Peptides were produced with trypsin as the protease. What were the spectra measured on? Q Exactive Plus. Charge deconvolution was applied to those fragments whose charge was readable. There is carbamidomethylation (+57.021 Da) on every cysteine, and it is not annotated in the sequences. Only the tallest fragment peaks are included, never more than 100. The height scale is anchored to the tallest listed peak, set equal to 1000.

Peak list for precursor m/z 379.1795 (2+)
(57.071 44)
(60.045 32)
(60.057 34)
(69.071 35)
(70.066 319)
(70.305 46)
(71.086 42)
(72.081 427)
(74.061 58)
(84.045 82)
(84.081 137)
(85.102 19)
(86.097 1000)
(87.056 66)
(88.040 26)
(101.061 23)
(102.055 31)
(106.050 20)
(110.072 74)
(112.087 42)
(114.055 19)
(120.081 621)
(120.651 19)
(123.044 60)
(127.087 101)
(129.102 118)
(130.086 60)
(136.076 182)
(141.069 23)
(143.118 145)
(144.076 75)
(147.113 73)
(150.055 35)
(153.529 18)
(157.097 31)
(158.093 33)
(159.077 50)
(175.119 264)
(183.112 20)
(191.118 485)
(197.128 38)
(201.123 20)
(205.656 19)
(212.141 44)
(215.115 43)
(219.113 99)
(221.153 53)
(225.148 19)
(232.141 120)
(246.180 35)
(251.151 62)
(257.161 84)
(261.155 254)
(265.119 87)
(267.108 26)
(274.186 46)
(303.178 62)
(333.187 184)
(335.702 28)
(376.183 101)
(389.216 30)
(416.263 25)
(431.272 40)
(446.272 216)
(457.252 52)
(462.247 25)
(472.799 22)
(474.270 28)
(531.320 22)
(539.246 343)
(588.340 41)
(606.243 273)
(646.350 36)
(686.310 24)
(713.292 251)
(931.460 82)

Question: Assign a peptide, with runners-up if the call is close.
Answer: {"AFYDGGK": "95%"}

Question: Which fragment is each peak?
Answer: [(120.081, "imm. F"), (191.118, "a2"), (539.246, "y5"), (261.155, "y3"), (136.076, "imm. Y"), (84.081, "imm. K-NH3"), (129.102, "y1-H2O"), (376.183, "y4"), (219.113, "b2"), (147.113, "y1"), (130.086, "y1-NH3"), (88.040, "imm. D"), (686.310, "y6")]